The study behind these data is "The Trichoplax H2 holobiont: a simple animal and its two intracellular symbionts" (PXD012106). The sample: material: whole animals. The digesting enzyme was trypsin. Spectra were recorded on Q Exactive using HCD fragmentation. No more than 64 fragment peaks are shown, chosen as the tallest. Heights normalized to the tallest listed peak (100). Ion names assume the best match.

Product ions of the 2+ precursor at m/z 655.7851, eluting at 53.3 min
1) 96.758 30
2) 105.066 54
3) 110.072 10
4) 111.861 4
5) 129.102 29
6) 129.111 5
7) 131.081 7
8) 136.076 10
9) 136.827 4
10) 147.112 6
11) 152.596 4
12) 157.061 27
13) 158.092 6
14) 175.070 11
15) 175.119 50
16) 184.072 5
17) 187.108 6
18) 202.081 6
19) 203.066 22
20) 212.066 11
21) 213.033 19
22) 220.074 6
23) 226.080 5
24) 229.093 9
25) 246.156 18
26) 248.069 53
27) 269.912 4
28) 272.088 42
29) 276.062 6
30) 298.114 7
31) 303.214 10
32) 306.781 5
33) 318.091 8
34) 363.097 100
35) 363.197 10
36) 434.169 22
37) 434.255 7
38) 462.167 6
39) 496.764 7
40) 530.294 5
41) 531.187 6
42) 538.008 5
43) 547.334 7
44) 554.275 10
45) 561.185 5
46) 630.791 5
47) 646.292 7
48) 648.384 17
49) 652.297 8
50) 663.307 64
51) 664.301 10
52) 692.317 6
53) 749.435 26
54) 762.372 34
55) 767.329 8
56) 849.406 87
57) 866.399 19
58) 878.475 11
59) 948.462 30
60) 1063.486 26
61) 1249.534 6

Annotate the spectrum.
y1 = 175.119 | y3 = 363.197 | y6 = 663.307 | y7 = 762.372 | y8 = 849.406 | y9 = 948.462 | y10 = 1063.486 | b2 = 248.069 | b3 = 363.097 | b4 = 462.167 | y1-NH3 = 158.092 | b5-H2O = 531.187 | a2 = 220.074 | a4 = 434.169 | internal VS = 187.108 | internal C[+57.0215]D = 276.062

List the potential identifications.
* SC[+57.0215]DVSVGNETSR, almost certain, 99%
Further peaks fit a co-eluting peptide: SDDNETTLMKR (2+), giving b2 = 203.066 | y2 = 303.214 | b3 = 318.091 | y3 = 434.255 | y4 = 547.334 | y5 = 648.384 | y6 = 749.435 | y7 = 878.475